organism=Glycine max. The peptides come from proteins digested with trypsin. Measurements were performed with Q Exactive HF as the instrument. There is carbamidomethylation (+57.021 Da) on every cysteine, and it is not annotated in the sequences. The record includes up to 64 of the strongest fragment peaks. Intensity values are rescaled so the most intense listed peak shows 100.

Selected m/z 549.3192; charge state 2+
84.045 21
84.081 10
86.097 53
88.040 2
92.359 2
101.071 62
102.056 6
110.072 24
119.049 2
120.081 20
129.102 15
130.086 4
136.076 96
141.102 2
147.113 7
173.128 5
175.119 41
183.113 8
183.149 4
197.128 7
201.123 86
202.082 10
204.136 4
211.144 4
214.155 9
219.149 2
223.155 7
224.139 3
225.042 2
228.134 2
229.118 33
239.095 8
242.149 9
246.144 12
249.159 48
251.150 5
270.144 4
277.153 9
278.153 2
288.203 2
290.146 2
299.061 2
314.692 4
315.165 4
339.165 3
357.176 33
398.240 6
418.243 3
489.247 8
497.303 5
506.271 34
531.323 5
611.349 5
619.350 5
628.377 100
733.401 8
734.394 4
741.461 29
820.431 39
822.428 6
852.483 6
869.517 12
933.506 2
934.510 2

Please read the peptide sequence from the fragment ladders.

The precursor appears at m/z 549.3192 with charge 2+; its neutral mass is 1096.624 Da.

y ions, from the C-terminus, starting at water plus a proton (19.018):
y1 175.119: +156.101 = R
y2 290.146: +115.027 = D
y3 418.243: +128.097 = K
y4 531.323: +113.080 = L/I
y5 628.377: +97.054 = P
y6 741.461: +113.084 = L/I
y7 869.517: +128.056 = Q
Gap from the last y ion to MH+: 228.11 = a gap that fits D + L/I, or E + V (order open)

From the N-terminus, the b series, with one proton (1.007) as its origin:
b2 229.118: +228.111 = a gap that fits D + L/I, or E + V, or M + P (order open)
b3 357.176: +128.058 = Q

Partial sequence: {228.111}QLPLKDR. L is written for L/I.

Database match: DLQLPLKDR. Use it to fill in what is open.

The gap of 228.111 is DL, calculated 228.111.
Total: 1096.624 Da calculated, 1096.624 Da from the precursor.

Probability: 0.99
Annotation: {"84.045": "immonium Q-NH3", "84.081": "immonium K-NH3", "86.097": "immonium L/I", "88.040": "a1", "101.071": "immonium Q", "175.119": "y1", "183.149": "internal LP-CO", "201.123": "a2", "211.144": "internal LP", "214.155": "internal LQ-CO", "229.118": "b2", "242.149": "internal LQ", "290.146": "y2", "314.692": "y5(2+)", "339.165": "b3-H2O", "357.176": "b3", "418.243": "y3", "531.323": "y4", "611.349": "y5-NH3", "628.377": "y5", "741.461": "y6", "869.517": "y7"}